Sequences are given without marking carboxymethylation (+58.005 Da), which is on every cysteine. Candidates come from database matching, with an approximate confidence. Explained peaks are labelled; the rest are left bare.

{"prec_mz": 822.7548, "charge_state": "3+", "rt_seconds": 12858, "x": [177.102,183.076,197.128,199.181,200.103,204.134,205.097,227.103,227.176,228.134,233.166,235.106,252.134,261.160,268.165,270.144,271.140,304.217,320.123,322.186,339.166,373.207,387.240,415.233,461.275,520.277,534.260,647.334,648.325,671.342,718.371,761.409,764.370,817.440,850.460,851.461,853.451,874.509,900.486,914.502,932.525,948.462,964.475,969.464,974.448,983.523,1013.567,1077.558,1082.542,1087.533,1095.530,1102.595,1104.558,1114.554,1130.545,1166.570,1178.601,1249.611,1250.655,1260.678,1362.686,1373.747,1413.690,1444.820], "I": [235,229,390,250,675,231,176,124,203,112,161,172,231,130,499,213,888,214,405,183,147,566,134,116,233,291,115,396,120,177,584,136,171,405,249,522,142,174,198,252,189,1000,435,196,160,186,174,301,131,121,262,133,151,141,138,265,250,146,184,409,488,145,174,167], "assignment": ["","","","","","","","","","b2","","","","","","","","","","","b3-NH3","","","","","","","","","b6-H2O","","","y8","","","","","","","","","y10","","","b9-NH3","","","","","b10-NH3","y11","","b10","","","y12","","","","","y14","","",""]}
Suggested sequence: QVQVSFSSQIPVAFPSGDASSLSK
Assignment confidence: highly likely
Mods: none; Molecular formula: C109H172N28O37; Monoisotopic mass: 2465.2438 Da; Intensity explained: 18%; Bond coverage: 6 of 23; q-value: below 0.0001; Protein's organism: Callithrix jacchus; Measured neutral mass: 2465.243 Da; Residues the ladder does not order: Q1-V2, Q3-I10, P11-V12, P15-S16, G17-K24
Looks chimeric with: GFDFTLM[Oxidation]VAGESGLGK, 2+, precursor 822.90. Ions: 204.134 is y2 | 205.097 is b2 | 320.123 is b3 | 647.334 is y7 | 718.371 is y8 | 817.440 is y9 | 964.475 is y10 | 1077.558 is y11 | 1178.601 is y12

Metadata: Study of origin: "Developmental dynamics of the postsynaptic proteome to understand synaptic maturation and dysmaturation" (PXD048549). The study covers Callithrix jacchus and Mus musculus. Sample details: health: normal; time: adult; extract: postsynaptic density fraction. The proteins had been digested by trypsin. Setup: Q Exactive HF-X, HCD.